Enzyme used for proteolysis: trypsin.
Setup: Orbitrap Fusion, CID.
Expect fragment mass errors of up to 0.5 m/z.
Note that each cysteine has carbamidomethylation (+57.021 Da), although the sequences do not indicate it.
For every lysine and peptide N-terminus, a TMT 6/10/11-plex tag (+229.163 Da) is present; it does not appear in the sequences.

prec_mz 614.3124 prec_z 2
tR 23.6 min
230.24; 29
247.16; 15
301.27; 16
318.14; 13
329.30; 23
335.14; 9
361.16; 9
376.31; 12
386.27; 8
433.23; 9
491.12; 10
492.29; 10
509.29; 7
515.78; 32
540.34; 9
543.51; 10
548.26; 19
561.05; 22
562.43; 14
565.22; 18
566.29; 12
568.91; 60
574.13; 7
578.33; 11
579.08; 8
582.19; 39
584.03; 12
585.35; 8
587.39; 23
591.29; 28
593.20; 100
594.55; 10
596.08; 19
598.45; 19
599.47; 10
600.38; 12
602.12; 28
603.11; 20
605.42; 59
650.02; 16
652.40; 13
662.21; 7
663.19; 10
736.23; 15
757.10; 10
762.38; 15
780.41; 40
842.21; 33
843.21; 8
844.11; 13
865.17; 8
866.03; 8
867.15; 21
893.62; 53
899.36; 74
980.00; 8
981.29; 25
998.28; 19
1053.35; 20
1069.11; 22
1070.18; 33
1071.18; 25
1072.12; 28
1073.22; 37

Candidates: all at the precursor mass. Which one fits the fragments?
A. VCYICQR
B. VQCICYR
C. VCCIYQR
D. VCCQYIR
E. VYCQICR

Answer: E
Matched b and y ions by option: 4 for A, 4 for B, 5 for C, 4 for D and 9 for E.

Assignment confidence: 99%
Peak annotations:
| m/z | ion |
|---|---|
| 899.36 | y6 |
| 605.42 | p-H2O^2+ |
| 893.62 | b5 |
| 780.41 | b4 |
| 329.30 | b1 |
| 301.27 | a1 |
| 736.23 | y5 |
| 762.38 | b4-H2O |
| 318.14 | y2-NH3 |
| 652.40 | b3 |
| 492.29 | b2 |
| 335.14 | y2 |